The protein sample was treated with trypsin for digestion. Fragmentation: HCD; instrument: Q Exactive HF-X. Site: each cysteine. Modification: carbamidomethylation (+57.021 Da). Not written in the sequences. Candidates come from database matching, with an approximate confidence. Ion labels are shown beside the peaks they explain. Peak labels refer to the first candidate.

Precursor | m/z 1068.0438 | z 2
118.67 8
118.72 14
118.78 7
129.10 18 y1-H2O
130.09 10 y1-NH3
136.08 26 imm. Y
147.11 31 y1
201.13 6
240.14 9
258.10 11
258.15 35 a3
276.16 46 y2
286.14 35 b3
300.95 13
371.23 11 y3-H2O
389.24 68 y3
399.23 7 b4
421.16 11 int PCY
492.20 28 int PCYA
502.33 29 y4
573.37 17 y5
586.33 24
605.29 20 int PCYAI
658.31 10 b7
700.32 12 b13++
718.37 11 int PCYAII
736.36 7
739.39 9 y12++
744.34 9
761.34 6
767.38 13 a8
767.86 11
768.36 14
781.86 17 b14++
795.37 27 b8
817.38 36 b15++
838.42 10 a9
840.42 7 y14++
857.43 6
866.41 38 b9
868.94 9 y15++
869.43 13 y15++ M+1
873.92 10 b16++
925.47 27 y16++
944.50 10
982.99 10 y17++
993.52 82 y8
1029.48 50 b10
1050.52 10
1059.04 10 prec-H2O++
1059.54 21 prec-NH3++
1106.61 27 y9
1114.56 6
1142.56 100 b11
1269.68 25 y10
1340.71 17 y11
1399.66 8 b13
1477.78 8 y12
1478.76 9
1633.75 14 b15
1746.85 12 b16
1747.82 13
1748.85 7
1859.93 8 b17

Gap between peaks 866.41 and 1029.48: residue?
Subtraction gives 163.07, which matches the residue mass of tyrosine (Y) (163.06).

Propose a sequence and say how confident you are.
#1 VADIGSDHAYLPCYAIIEK [99%]